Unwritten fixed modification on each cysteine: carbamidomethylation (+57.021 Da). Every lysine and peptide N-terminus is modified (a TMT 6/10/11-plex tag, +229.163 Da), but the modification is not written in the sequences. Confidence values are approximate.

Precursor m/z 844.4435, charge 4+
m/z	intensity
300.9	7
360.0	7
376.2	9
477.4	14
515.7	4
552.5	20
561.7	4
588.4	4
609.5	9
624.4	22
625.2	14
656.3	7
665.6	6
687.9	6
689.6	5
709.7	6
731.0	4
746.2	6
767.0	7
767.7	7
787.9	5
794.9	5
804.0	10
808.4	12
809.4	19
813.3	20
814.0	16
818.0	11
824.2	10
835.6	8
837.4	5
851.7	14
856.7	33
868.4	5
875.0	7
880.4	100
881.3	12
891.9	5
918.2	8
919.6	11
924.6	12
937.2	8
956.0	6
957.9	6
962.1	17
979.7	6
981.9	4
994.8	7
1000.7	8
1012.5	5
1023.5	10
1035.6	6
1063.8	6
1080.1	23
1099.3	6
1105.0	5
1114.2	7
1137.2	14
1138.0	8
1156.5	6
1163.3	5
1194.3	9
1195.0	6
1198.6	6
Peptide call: TFFILHDINSDGVLDEQELEALFTK + a sodium ion in place of a proton (+21.982 Da) (site open)
Match confidence: 90%
Source protein: Nucleobindin-1 (NUCB1, Q02818)
Species: Homo sapiens
Measured neutral mass: 3373.745 Da
Ion assignments: 376.2 y(1)+, 477.4 y(2)+, 552.5 b(7)++, 624.4 y(3)+, 767.0 b(11)++, 808.4 y(5)+, 851.7 b(5)+, 856.7 b(20)+++, 919.6 y(6)-H2O+, 979.7 y(15)++, 1023.5 b(16)++ or y(16)++, 1080.1 y(17)++, 1163.3 b(18)++, 1194.3 y(19)++, 1198.6 b(8)-H2O+

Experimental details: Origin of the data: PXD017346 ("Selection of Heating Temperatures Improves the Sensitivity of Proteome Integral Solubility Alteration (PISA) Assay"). Species: Homo sapiens. Sample conditions: material: cell line lysate. The digesting enzyme was trypsin. Acquisition: CID on Orbitrap Fusion. Fragment masses are of low resolution, good to about 0.5 m/z.